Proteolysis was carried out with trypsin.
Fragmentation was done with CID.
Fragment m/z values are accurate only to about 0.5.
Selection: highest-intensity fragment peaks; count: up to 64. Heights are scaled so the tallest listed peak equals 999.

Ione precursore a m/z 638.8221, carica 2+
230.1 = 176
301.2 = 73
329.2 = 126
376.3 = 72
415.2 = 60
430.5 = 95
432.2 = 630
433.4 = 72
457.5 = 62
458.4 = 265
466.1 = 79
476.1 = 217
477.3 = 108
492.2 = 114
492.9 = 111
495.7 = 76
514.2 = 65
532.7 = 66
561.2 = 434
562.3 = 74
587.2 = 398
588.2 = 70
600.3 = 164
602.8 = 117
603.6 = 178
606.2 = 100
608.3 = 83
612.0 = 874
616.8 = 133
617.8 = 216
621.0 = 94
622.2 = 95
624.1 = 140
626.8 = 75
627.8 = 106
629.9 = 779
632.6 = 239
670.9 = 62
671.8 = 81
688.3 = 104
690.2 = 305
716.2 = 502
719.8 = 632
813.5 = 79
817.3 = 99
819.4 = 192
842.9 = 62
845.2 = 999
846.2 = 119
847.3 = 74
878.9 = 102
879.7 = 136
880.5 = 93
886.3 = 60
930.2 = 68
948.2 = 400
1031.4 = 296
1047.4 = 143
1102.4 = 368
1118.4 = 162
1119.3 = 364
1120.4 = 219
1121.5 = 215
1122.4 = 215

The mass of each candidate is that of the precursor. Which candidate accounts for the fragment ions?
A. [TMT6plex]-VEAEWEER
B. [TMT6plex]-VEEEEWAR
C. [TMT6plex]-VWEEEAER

Choice B ([TMT6plex]-VEEEEWAR).

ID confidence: confident
Identified fragments: 845.2 is b5 | 629.9 is precursor-H2O++ | 432.2 is y3 | 716.2 is b4 | 561.2 is y4 | 948.2 is y7 | 587.2 is b3 | 1102.4 is b7 | 690.2 is y5 | 1031.4 is b6 | 819.4 is y6 | 329.2 is b1 | 846.2 is b5 M+1 | 688.3 is a4 | 817.3 is a5 | 562.3 is y4 M+1 | 301.2 is a1 | 588.2 is b3 M+1 | 930.2 is y7-H2O | 415.2 is y3-NH3